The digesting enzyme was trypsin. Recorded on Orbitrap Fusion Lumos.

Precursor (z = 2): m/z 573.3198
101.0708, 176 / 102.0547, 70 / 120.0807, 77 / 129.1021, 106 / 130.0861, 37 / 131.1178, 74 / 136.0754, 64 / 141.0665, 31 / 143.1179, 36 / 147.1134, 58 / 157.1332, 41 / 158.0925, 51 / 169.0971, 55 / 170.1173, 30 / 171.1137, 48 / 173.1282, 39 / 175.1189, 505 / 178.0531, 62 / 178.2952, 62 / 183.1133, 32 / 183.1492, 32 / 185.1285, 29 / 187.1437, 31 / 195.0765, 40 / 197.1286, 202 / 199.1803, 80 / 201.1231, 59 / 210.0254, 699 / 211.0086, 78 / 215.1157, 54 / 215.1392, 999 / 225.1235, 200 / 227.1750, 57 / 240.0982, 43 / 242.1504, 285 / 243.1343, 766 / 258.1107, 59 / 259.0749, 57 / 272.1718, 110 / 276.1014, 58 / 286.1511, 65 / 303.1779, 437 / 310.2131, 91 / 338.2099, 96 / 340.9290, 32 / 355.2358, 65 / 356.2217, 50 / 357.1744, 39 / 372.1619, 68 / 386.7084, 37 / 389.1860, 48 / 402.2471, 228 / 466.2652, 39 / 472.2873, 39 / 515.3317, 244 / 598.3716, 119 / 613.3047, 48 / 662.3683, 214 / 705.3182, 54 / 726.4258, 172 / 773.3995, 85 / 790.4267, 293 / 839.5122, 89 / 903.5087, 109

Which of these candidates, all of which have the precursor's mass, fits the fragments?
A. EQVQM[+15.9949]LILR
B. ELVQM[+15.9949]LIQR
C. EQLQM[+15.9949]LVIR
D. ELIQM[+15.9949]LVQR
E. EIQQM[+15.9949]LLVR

Answer: D
Matched b and y ions stand at 3 for A, 4 for B, 2 for C, 9 for D and 3 for E.

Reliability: 0.99
Assignments:
ion	m/z
y1 +R	175.1189
y2 +Q	303.1779
y3 +V	402.2471
y4 +L	515.3317
y5 +M[+15.9949]	662.3683
y6 +Q	790.4267
y7 +I	903.5087
b2 +EL	243.1343
b3 +I	356.2217
y1-NH3	158.0925
y2-NH3	286.1511
y5-CH4SO	598.3716
y6-CH4SO	726.4258
y6-NH3	773.3995
y7-CH4SO	839.5122
b2-H2O	225.1235
b3-H2O	338.2099
b4-H2O	466.2652
b5-H2O	613.3047
a1	102.0547
a2	215.1392
LI-CO internal	199.1803
LI internal	227.1750
IQ internal	242.1504
QM[+15.9949] internal	276.1014
LIQ internal	355.2358
IQM[+15.9949] internal	389.1860
imm. Q	101.0708